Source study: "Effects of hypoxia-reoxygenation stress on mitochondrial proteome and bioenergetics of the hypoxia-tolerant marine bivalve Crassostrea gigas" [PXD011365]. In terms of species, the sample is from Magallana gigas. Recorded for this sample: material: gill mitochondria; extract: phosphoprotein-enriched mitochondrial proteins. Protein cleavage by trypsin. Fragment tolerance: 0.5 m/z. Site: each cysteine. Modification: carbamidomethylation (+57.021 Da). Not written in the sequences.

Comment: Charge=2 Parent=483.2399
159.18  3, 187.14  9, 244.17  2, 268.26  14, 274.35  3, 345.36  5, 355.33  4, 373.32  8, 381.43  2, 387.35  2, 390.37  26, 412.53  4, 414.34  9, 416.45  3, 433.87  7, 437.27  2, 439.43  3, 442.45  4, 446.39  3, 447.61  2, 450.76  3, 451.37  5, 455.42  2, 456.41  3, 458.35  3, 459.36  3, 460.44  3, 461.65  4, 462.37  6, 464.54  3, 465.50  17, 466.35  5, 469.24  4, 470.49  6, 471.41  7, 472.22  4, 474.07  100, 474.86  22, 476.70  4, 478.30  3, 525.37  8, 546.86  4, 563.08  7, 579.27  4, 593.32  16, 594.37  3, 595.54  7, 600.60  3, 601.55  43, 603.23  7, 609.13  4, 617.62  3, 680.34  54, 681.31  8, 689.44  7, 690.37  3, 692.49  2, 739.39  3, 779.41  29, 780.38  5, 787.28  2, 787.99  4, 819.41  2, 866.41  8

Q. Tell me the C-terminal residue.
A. Arginine, R.

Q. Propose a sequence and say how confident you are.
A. VSVSDGM[+15.9949]VR
P(correct): 99%

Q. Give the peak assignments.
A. 274.35 y2, 478.30 y4, 593.32 y5, 680.34 y6, 779.41 y7, 390.37 y7^2+, 866.41 y8, 187.14 b2, 373.32 b4, 268.26 b3-H2O, 355.33 b4-H2O, 159.18 a2, 474.07 p-H2O^2+, 594.37 y5 M+1, 681.31 y6 M+1, 780.38 y7 M+1

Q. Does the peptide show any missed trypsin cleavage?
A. The peptide contains none.